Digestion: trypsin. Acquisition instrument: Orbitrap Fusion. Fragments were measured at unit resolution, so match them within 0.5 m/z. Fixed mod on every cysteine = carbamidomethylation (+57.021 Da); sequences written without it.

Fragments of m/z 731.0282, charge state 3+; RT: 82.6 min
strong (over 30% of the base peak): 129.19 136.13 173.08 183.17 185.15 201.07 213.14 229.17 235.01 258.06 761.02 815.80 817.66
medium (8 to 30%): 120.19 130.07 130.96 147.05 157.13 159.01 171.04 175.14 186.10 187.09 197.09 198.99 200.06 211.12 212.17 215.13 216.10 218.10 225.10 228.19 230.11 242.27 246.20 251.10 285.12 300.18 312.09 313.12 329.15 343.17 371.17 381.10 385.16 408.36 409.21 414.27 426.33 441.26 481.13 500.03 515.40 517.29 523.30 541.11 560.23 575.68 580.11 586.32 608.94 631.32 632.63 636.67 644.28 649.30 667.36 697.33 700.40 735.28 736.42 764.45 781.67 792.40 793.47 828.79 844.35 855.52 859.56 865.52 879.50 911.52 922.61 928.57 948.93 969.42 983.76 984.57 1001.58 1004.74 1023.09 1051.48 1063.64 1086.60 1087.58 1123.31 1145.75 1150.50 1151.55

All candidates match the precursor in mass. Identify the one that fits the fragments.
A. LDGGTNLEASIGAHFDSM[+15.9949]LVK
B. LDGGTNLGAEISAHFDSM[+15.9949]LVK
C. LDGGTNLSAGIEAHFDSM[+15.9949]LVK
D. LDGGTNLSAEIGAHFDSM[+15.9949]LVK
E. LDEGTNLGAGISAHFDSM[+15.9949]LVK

B (LDGGTNLGAEISAHFDSM[+15.9949]LVK).

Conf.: 99%
Ions assigned:
* 147.05 = y1+
* 246.20 = y2+
* 855.52 = y7+
* 1063.64 = y9+
* 1150.50 = y10+
* 632.63 = y11++
* 761.02 = y14++
* 817.66 = y15++
* 229.17 = b2+
* 343.17 = b4+
* 928.57 = b10+
* 1023.09 = b20++
* 129.19 = y1-H2O+
* 201.07 = a2+
* 258.06 = a3+
* 120.19 = Imm-F
* 1151.55 = y10+ M+1